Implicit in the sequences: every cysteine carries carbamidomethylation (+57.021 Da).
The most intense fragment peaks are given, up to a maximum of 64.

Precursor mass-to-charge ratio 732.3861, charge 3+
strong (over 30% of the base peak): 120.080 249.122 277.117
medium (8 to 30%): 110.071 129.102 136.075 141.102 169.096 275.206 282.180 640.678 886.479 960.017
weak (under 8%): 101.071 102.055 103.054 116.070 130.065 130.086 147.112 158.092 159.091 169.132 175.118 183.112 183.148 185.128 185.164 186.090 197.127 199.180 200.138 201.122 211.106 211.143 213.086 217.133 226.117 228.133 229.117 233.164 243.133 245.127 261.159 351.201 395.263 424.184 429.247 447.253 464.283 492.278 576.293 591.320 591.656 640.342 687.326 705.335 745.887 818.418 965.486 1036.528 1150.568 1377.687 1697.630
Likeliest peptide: FEFPALLNLNAFIEEGDKK
Posterior probability: 99%
Competing matches: none
PTMs: none; Chemical formula: C103H155N23O30; Calculated monoisotopic mass: 2194.1310 Da; Bond coverage: 13 of 18; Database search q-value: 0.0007; Neutral mass: 2194.136 Da; Stretches of unproven order: F1-E2, P4-L6, N8-L9, G16-D17
Fragment assignments:
  102.055 imm E
  120.080 imm F
  129.102 y1-H2O+
  130.086 y1-NH3+
  141.102 internal PA-CO
  147.112 y1+
  169.096 internal PA
  185.128 internal AL
  200.138 internal LN-CO
  217.133 internal FP-CO
  228.133 internal LN
  233.164 internal FI-CO
  243.133 internal IE
  245.127 internal FP
  249.122 a2+
  261.159 internal FI
  275.206 y2+
  277.117 b2+
  282.180 internal PAL
  395.263 internal PALL
  424.184 b3+
  429.247 y4-H2O+
  447.253 y4+
  576.293 y5+
  591.320 y16+++
  640.342 y17+++
  640.678 y17+++ M+1
  687.326 y6-H2O+
  705.335 y6+
  745.887 y13++
  818.418 y7+
  886.479 y16++
  960.017 y17++
  965.486 y8+
  1036.528 y9+
  1150.568 y10+
  1377.687 y12+

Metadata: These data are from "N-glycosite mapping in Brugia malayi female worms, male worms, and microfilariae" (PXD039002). The sample analysed here came from Brugia malayi. The sample: material: microfilariae; time: microfilariae; treatment: PNGase F deglycosylation in 18O water; extract: total tryptic peptides (no enrichment). Digestion was done with trypsin. The peptide ions were fragmented by HCD; the mass spectrometer was Q Exactive.